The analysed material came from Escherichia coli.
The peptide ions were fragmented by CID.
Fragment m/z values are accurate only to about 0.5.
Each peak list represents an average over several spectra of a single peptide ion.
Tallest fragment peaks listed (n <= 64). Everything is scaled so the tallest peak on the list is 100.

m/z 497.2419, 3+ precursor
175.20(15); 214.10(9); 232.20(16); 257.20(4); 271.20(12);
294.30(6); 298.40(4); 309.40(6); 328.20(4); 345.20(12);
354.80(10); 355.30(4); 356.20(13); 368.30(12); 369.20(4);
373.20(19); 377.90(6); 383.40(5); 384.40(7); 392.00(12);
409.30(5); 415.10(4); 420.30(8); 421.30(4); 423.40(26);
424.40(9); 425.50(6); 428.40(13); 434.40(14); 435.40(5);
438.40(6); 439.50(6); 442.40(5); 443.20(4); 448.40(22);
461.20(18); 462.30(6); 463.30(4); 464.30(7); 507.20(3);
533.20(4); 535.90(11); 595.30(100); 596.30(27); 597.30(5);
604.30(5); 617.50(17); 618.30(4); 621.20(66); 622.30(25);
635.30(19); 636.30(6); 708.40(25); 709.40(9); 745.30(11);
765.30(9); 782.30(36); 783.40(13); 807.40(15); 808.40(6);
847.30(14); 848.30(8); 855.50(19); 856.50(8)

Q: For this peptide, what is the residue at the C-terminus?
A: Lysine, i.e. K.

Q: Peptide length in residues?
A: Residues: 12.

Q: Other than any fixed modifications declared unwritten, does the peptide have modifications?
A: No modifications to list.

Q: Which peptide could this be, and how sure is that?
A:
- AGQYSQFIWDFK (confidence 0.99)

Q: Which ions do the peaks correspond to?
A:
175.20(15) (none); 214.10(9) (none); 232.20(16) (none); 257.20(4) (b3); 271.20(12) (none);
294.30(6) (y2); 298.40(4) (none); 309.40(6) (none); 328.20(4) (none); 345.20(12) (none);
354.80(10) (y5^2); 355.30(4) (none); 356.20(13) (none); 368.30(12) (none); 369.20(4) (none);
373.20(19) (none); 377.90(6) (none); 383.40(5) (none); 384.40(7) (none); 392.00(12) (b7^2);
409.30(5) (y3); 415.10(4) (none); 420.30(8) (b4); 421.30(4) (none); 423.40(26) (none);
424.40(9) (none); 425.50(6) (none); 428.40(13) (y6^2); 434.40(14) (none); 435.40(5) (none);
438.40(6) (none); 439.50(6) (none); 442.40(5) (none); 443.20(4) (none); 448.40(22) (b8^2);
461.20(18) (none); 462.30(6) (none); 463.30(4) (none); 464.30(7) (none); 507.20(3) (b5);
533.20(4) (none); 535.90(11) (y8^2); 595.30(100) (y4); 596.30(27) (y4+i); 597.30(5) (none);
604.30(5) (none); 617.50(17) (y9^2); 618.30(4) (none); 621.20(66) (none); 622.30(25) (none);
635.30(19) (b6); 636.30(6) (b6+i); 708.40(25) (y5); 709.40(9) (y5+i); 745.30(11) (none);
765.30(9) (none); 782.30(36) (b7); 783.40(13) (b7+i); 807.40(15) (none); 808.40(6) (none);
847.30(14) (none); 848.30(8) (none); 855.50(19) (y6); 856.50(8) (y6+i)

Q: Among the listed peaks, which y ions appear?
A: y2, y3, y4, y5, y6, y8 and y9.

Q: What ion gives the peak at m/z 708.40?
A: mz=708.40; ion=y5; description=the last 5 residues (IWDFK), charge 1+

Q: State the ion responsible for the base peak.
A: The peak at m/z 595.30 belongs to y4, i.e. the last 4 residues (WDFK), charge 1+.